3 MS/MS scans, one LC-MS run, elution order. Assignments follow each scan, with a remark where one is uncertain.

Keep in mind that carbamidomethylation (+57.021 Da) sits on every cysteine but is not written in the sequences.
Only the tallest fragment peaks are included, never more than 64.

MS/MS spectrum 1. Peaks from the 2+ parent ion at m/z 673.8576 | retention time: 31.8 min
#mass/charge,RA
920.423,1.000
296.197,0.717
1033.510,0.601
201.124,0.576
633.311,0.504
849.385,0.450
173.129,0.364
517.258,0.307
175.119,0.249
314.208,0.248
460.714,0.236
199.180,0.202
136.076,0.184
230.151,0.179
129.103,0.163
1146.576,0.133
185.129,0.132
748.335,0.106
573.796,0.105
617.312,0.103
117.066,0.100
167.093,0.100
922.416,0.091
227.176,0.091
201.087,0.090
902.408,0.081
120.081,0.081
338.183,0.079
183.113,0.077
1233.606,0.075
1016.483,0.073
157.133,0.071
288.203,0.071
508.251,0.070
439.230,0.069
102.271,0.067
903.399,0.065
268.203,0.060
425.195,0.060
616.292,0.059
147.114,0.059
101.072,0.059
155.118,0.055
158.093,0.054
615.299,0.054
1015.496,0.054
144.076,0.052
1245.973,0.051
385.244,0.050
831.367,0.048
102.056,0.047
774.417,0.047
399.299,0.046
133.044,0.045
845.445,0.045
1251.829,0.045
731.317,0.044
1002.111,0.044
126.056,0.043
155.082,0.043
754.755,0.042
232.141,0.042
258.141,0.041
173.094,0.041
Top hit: none found
Neutral mass: 1345.701 Da

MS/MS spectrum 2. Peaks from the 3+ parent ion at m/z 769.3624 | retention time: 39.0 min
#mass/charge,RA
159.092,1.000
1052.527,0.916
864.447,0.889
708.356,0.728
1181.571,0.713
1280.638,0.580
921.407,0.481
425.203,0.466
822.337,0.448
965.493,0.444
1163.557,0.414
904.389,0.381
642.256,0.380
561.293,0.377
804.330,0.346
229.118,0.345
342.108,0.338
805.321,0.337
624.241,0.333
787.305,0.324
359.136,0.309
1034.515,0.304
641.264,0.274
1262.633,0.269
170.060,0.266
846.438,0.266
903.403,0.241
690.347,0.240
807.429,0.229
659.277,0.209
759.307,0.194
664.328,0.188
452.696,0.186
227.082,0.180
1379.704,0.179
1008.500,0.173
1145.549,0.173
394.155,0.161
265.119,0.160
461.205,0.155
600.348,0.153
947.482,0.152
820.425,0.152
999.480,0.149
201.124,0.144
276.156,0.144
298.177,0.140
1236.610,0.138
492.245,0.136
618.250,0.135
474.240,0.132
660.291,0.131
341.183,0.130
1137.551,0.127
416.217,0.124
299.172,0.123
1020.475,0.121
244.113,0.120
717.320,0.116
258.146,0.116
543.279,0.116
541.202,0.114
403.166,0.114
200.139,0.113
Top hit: no reliable match
Neutral mass: 2305.065 Da

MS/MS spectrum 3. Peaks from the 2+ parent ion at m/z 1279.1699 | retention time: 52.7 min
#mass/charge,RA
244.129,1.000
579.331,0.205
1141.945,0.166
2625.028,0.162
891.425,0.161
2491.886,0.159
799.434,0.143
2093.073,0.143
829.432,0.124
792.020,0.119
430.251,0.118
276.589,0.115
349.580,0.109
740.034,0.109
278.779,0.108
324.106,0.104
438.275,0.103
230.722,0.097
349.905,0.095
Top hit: none found
Neutral mass: 2556.325 Da

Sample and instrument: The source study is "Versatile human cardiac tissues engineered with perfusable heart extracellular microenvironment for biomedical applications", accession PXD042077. The material is from Sus scrofa domesticus. The sample: material: decellularized heart extracellular matrix hydrogel. Digested with trypsin. Spectra were acquired by HCD fragmentation; the instrument was Q Exactive HF.